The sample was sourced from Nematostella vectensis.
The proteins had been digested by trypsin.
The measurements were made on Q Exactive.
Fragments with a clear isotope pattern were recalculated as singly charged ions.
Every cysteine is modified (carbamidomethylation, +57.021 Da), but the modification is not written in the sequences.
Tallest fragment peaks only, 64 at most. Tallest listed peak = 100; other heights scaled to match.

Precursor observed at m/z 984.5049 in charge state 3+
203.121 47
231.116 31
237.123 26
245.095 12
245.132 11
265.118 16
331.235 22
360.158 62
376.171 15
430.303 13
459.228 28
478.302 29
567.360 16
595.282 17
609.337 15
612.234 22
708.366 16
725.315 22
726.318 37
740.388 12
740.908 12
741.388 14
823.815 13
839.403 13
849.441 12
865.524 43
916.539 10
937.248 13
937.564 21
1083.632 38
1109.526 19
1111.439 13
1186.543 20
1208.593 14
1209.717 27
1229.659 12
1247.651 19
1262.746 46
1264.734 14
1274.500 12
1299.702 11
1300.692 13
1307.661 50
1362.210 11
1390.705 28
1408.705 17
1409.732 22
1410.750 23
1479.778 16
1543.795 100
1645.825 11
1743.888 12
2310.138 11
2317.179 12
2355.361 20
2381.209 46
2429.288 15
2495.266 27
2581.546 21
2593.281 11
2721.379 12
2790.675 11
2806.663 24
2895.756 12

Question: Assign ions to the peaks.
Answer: 430.303 y4, 567.360 y5, 865.524 y8, 1083.632 y10, 1299.702 y12, 1543.795 y14, 1743.888 y16, 2721.379 y25, 1410.750 y26^2, 231.116 b2, 360.158 b3, 459.228 b4, 1109.526 b10, 1208.593 b11, 1307.661 b12, 1408.705 b13, 2429.288 y23-64, 1390.705 b13-18, 203.121 a2, 245.095 PM[+15.9949] internal

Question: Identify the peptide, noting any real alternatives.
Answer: MVEVLAEEAHVVTPM[+15.9949]SEFAGQIHAIVK - near certain

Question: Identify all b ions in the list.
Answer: b2, b3, b4, b10, b11, b12 and b13.

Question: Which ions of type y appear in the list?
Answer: y4, y5, y8, y10, y12, y14, y16, y25 and y26.